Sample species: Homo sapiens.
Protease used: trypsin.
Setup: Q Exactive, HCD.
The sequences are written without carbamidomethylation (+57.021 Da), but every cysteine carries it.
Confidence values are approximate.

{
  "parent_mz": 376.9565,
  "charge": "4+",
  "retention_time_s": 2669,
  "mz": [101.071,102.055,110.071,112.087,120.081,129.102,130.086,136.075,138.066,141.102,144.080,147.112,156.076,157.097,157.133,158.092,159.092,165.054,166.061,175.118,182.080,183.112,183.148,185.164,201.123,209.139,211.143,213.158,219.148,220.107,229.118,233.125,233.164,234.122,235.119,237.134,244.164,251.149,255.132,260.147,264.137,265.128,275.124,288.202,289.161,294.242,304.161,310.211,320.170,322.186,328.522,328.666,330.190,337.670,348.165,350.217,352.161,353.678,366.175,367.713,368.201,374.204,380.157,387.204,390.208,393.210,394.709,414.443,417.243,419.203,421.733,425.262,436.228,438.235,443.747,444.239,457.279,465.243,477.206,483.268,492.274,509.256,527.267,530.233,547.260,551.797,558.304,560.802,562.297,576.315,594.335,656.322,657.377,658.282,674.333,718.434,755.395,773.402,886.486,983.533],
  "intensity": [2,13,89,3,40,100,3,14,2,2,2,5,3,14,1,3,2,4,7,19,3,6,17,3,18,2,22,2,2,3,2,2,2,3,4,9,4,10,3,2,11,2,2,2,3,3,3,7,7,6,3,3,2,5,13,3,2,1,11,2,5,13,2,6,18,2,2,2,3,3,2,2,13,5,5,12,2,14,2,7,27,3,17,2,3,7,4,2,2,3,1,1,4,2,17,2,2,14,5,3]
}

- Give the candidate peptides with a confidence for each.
  GVEVHPLVFHTNR - 99%

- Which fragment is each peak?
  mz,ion
102.055,immonium E
110.071,immonium H
112.087,immonium R-NH3
120.081,immonium F
129.102,a2
157.097,b2
158.092,y1-NH3
175.118,y1
183.148,int PL-CO
185.164,int LV-CO
201.123,int VE-CO
209.139,int VH-CO
211.143,int PL
213.158,int LV
229.118,int VE
235.119,int HP
237.134,int VH
255.132,y4-H2O^2
264.137,y4^2
289.161,y2
310.211,int PLV
328.666,y5-H2O^2
337.670,y5^2
348.165,int EVH-H2O
366.175,int EVH
374.204,y9^3
387.204,y6^2
390.208,y3
443.747,y7^2
457.279,int PLVF
465.243,int VEVH
483.268,y12^3
492.274,y8^2
509.256,y4-H2O
527.267,y4
551.797,y9-H2O^2
558.304,b10^2
560.802,y9^2
594.335,int PLVFH
656.322,y5-H2O
674.333,y5
755.395,y6-H2O
773.402,y6
886.486,y7
983.533,y8

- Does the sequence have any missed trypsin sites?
  Missed cleavages: none.